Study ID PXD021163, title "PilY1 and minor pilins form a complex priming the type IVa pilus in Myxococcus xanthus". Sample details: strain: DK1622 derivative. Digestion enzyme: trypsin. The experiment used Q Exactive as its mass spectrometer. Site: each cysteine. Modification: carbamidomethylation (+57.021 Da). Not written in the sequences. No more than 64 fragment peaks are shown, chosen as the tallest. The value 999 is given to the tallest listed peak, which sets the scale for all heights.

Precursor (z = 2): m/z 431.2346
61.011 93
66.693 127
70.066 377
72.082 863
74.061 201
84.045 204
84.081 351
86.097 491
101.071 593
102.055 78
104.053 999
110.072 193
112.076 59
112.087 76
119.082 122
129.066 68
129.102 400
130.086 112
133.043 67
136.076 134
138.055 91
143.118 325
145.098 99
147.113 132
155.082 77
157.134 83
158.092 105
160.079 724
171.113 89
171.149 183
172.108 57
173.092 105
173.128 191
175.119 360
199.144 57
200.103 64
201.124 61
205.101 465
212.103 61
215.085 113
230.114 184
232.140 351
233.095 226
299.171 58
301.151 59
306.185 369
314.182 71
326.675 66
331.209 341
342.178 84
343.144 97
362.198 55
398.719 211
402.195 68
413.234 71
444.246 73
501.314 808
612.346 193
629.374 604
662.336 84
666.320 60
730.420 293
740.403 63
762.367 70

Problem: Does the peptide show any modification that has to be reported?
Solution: No reportable modification.

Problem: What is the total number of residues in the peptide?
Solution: Number of residues: 8.

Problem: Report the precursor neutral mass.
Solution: Computed: 860.455 Da. Method: (m/z − 1.00728) × 2.

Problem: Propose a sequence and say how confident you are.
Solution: MTQAVVGR (99%)

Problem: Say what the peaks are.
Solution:
y1: 175.119
y2: 232.140
y3: 331.209
y5: 501.314
y6: 629.374
y7: 730.420
b2: 233.095
y1-NH3: 158.092
y3-NH3: 314.182
y6-NH3: 612.346
b2-H2O: 215.085
b3-H2O: 343.144
a2: 205.101
int AV-CO: 143.118
int AV: 171.113
int VV-CO: 171.149
int QA-CO: 172.108
int VV: 199.144
int QA: 200.103
int TQ-H2O: 212.103
int TQ: 230.114
int QAV: 299.171
int TQA: 301.151
imm(V): 72.082
imm(T): 74.061
imm(Q-NH3): 84.045
imm(Q): 101.071
imm(M): 104.053
imm(R-NH3): 112.087

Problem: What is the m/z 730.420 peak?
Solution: You are looking at y7 at m/z 730.420, which corresponds to the last 7 residues (TQAVVGR), charge 1+.